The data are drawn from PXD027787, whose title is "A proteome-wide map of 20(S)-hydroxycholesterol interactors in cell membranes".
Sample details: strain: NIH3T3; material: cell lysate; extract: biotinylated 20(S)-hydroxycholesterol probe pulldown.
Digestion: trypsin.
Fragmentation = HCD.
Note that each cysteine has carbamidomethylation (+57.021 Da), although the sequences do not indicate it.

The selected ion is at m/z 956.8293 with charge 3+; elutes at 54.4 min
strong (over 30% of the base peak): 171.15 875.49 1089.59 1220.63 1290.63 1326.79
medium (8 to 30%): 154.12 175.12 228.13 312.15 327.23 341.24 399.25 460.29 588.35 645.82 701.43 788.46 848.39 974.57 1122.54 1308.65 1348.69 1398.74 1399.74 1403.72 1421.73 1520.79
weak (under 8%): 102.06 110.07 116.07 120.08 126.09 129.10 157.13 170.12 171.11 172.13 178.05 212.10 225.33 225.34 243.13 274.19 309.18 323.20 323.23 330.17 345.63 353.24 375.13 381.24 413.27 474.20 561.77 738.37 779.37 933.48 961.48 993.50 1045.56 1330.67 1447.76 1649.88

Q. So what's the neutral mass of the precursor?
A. 2867.466 Da, where the mass equals 3 times (m/z − 1.00728).

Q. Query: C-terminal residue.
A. R, that is, arginine.

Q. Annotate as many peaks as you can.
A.
imm(E) 102.06
imm(H) 110.07
y1 175.12
internal-VQ 228.13
y2 274.19
b3-H2O 312.15
b3 330.17
internal-QMD 375.13
y4 460.29
internal-VQMD 474.20
b11(2+) 561.77
y5 588.35
b13-H2O(2+) 645.82
y6 701.43
b7 738.37
y7 788.46
y8 875.49
y9 974.57
b10 993.50
y10 1089.59
b11 1122.54
y11 1220.63
b13-H2O 1290.63
b13 1308.65
y12-H2O 1330.67
y12 1348.69
b14-H2O 1403.72
b14 1421.73
y13 1447.76
b15 1520.79

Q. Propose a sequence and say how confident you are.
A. DTLLASHPSAEVSIVQMDVSSLQSVVR [near certain, 99%]

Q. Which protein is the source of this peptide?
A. 3-keto-steroid reductase/17-beta-hydroxysteroid dehydrogenase 7 (Hsd17b7, O88736), residues 46 to 72.

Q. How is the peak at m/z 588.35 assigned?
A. The ion observed at m/z 588.35 is y5. It represents the last 5 residues (QSVVR), charge 1+.